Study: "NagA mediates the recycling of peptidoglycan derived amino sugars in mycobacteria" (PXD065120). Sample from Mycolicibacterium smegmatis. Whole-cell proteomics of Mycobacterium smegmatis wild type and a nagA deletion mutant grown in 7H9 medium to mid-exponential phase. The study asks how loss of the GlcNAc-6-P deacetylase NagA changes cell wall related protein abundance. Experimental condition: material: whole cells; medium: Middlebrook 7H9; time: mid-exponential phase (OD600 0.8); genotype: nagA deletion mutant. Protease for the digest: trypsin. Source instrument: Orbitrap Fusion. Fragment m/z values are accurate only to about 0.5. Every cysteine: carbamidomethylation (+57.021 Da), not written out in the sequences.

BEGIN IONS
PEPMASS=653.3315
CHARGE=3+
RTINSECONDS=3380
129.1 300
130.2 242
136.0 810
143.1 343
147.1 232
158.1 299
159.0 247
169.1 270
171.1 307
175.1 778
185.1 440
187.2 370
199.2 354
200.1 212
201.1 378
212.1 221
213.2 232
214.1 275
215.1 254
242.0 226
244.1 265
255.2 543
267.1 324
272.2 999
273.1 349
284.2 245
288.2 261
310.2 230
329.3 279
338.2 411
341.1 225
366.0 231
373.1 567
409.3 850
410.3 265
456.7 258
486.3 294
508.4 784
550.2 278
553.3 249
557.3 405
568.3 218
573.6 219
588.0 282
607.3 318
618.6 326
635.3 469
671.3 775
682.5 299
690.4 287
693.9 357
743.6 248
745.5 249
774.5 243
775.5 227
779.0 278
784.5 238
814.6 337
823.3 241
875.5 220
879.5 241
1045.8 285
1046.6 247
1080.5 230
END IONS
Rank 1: [Gln->pyro-Glu]-QLLAVHETAEEM[Oxidation]VVHPR, confident
Modified residues: cyclisation to pyroglutamate on the N-terminus and oxidation on M12; Formula: C85H136N24O27S; Theoretical neutral mass: 1956.9727 Da; Precursor mass error: -0.0 ppm; Matched intensity: 22%
What each peak is: 272.2 = y2 | 409.3 = y3 or b4 | 508.4 = y4 or b5 | 175.1 = y1 | 338.2 = b3 | 607.3 = y5 | 774.5 = b7 | 310.2 = a3 | 875.5 = b8